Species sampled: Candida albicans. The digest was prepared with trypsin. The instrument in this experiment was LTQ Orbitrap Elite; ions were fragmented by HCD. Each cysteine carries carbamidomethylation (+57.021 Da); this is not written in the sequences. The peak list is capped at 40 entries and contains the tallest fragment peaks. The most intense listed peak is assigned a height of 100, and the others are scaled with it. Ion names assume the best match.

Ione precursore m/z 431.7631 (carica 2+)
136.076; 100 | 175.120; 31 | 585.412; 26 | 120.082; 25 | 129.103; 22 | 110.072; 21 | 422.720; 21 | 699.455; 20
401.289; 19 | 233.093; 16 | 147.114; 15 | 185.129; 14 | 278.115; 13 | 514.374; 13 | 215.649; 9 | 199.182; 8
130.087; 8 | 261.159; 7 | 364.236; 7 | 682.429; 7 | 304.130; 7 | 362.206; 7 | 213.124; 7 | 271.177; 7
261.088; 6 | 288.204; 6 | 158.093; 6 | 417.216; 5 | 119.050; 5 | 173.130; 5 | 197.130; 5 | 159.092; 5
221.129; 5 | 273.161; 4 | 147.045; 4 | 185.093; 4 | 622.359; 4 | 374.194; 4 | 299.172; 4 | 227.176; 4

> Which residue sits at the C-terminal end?
Arginine (R).

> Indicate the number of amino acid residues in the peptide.
It contains 7 residues.

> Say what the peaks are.
175.12	y1 +R
288.20	y2 +L
401.29	y3 +L
514.37	y4 +L
585.41	y5 +A
699.46	y6 +N
278.12	b2 +YN
158.09	y1-NH3
271.18	y2-NH3
682.43	y6-NH3
261.09	b2-NH3
185.13	int(AL)
199.18	int(LL-CO)
227.18	int(LL)
299.17	int(NAL)
136.08	immonium Y

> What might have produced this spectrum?
YNALLLR (confidence 0.99)